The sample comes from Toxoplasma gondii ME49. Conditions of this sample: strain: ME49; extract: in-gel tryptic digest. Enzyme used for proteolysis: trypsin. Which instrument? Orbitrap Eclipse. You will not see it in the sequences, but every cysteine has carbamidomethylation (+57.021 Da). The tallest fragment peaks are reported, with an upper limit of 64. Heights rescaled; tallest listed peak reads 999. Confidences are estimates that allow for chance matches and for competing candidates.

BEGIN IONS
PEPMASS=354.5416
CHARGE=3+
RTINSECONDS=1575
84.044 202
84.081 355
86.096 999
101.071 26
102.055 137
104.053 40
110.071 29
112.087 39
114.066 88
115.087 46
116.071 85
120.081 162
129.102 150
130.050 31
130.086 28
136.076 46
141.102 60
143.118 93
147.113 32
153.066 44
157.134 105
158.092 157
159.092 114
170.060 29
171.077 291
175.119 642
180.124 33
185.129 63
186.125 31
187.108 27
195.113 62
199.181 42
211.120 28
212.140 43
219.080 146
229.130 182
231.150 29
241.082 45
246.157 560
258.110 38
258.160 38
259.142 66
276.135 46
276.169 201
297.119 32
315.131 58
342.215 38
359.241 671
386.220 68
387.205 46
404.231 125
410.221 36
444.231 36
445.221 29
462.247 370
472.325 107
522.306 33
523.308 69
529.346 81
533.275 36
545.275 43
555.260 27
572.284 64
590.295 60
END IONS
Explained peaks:
* 175.119 = y1 +R
* 246.157 = y2 +A
* 359.241 = y3 +I
* 180.124 = y3^2
* 472.325 = y4 +L
* 529.346 = y5 +G
* 276.169 = b2 +KF
* 404.231 = b3 +Q
* 533.275 = b4 +E
* 590.295 = b5 +G
* 158.092 = y1-17
* 229.130 = y2-17
* 342.215 = y3-17
* 258.160 = b2-18
* 259.142 = b2-17
* 386.220 = b3-18
* 387.205 = b3-17
* 572.284 = b5-18
* 157.134 = int. IA-28
* 185.129 = int. IA
* 258.110 = int. QE
* 276.135 = int. FQ
* 297.119 = int. QEG-18
* 315.131 = int. QEG
* 84.044 = immonium E-18
* 84.081 = immonium K-17
* 86.096 = immonium L/I
* 101.071 = immonium Q
* 102.055 = immonium E
* 112.087 = immonium R-17
* 120.081 = immonium F
Possible identities:
1. KFQEGLIAR (confidence 0.99)
Modifications: none; Chemical formula: C48H80N14O13; Precursor mass error: +0.0 ppm; Matched intensity: 70%; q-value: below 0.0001; Source protein: ribose-phosphate diphosphokinase (TGME49_220100, S8F5K6); Residues: 414-422; Residues whose order the peaks leave open: K1-F2